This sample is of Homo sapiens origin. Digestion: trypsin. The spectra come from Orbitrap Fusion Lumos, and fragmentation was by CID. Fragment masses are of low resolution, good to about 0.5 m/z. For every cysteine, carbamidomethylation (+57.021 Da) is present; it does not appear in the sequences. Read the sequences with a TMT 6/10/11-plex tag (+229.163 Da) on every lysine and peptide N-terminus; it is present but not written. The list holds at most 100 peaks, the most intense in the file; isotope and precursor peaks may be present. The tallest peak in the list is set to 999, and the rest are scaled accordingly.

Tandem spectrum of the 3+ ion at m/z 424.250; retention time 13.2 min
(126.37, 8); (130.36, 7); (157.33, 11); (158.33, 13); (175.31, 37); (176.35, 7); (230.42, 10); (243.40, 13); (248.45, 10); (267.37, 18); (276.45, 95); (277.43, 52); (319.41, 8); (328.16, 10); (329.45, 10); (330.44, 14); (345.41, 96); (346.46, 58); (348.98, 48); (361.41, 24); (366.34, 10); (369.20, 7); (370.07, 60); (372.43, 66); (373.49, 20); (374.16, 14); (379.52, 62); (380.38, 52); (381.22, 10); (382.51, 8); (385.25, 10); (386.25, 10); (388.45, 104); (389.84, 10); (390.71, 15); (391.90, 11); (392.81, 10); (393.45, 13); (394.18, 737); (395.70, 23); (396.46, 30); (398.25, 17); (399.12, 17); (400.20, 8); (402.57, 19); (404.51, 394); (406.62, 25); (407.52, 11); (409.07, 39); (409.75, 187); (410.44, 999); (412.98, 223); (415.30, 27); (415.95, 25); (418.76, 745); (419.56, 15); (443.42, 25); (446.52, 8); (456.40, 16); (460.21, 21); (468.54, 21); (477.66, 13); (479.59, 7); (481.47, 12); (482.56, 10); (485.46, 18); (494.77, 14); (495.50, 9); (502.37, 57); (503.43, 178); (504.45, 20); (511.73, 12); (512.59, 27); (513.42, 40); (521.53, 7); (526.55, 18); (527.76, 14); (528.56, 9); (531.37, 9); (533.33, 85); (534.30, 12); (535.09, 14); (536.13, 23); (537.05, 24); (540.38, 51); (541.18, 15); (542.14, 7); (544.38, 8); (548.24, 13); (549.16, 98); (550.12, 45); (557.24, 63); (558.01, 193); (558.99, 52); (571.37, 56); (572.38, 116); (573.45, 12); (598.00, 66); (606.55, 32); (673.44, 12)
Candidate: VRPRPTCR (prob. 0.85)
Mods: only the fixed ones
Monoisotopic mass: 1269.7291 Da
Share of listed intensity explained: 20%
Protein: Zinc finger CCCH domain-containing protein 18 (ZC3H18, Q86VM9)
Position in protein: 218-225
Protein's organism: Homo sapiens
Fragment matches: y5^2 at 345.41; y6^2 at 394.18; b5-17^2 or b5-18^2 at 409.75; y4 at 533.33; y4 13C at 534.30; b7^2 at 549.16